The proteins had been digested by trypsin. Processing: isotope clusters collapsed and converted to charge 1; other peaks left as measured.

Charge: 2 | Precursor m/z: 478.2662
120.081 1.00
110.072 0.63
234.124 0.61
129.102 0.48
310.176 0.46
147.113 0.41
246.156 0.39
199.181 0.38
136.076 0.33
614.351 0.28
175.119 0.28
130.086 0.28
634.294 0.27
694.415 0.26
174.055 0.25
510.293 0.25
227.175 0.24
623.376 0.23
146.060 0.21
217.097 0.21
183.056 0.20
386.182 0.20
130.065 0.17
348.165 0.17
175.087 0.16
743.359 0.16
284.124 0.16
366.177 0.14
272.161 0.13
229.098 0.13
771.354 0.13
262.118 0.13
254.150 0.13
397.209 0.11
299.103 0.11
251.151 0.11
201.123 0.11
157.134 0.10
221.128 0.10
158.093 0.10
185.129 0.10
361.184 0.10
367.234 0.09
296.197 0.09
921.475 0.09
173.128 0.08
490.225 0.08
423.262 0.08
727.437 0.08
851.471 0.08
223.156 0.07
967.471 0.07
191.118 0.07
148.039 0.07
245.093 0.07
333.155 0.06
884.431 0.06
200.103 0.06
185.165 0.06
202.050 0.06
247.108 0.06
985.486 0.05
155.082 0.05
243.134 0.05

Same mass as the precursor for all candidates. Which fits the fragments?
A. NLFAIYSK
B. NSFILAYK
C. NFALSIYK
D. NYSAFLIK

C.

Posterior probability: 99%
Ion assignments: y1 (147.113), y2 (310.176), y3 (423.262), y4 (510.293), y5 (623.376), y6 (694.415), b2 (262.118), b3 (333.155), y1-H2O (129.102), y1-NH3 (130.086), b2-NH3 (245.093), a2 (234.124), int. ALS-H2O (254.150), int. ALS (272.161), imm. F (120.081), imm. Y (136.076)